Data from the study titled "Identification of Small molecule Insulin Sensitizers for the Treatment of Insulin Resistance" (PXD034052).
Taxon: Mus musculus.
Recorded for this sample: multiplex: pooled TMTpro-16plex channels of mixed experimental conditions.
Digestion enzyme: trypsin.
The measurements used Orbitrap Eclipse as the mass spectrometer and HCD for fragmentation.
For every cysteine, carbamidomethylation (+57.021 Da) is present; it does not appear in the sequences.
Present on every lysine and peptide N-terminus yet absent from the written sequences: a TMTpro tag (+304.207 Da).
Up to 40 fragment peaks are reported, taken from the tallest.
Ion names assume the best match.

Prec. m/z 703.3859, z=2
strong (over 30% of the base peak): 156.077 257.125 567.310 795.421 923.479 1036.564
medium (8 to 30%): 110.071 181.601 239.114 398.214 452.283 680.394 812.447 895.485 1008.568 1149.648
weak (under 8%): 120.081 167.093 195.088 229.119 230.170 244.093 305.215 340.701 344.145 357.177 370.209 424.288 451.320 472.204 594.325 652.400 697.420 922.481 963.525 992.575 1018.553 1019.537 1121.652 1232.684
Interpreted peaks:
- 110.071: H immonium
- 120.081: F immonium
- 156.077: y1
- 229.119: int(DL)
- 239.114: y2-18
- 244.093: int(DQ)
- 257.125: y2
- 305.215: whole tag
- 344.145: int(DLD)
- 357.177: int(LDQ)
- 370.209: y3
- 424.288: a1
- 452.283: b1
- 472.204: int(DLDQ)
- 567.310: b2
- 594.325: y5-17
- 652.400: a3
- 680.394: b3
- 795.421: b4
- 895.485: a5
- 923.479: b5
- 1008.568: a6
- 1018.553: b6-18
- 1019.537: b6-17
- 1036.564: b6
- 1121.652: a7
- 1149.648: b7
- 1232.684: b8-18
Plausible peptides:
#1 FDLDQLITH | very high
Mods: only the fixed ones
Theoretical neutral mass: 1404.7574 Da
Matched intensity: 91%
Bonds covered: 8 of 8
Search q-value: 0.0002
Protein match: All-trans-retinol dehydrogenase [NAD(+)] ADH7 (Adh7, Q64437)
Taxon: Mus musculus
Measured neutral mass: 1404.757 Da
Specificity: one end was not made by the enzyme